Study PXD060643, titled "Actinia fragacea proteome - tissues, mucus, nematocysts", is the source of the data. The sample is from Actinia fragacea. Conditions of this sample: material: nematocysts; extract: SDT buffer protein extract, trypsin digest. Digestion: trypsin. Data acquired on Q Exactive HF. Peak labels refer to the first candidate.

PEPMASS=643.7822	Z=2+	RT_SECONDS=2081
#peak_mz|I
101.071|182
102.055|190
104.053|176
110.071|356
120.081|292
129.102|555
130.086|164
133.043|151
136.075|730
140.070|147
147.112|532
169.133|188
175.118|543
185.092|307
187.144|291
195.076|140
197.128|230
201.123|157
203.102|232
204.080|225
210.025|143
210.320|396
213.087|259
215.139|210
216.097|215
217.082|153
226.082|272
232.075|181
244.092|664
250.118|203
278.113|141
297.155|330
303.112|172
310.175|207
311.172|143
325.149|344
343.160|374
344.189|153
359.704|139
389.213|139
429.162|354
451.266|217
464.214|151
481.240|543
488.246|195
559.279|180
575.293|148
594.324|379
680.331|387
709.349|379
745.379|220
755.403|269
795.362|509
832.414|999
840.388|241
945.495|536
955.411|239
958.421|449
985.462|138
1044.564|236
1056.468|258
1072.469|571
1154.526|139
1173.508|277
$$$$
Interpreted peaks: 136.075 -> Y immonium, 129.102 -> y1-H2O, 481.240 -> y4, 147.112 -> y1, 594.324 -> y5, 709.349 -> y6, 429.162 -> b4-H2O, 213.087 -> b2-H2O, 1056.468 -> y9, 840.388 -> y7, 955.411 -> y8, 203.102 -> a2, 310.175 -> y2, 102.055 -> a1, 104.053 -> M immonium, 130.086 -> y1-NH3, 464.214 -> y4-NH3
Proposed sequence: ETTDMDIGNYK
Confidence: high
Modified residues: none
Formula: C53H83N13O22S
Matched intensity: 30%
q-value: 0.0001
Observed mass: 1285.550 Da
Stretches of unproven order: E1-T2, G8-N9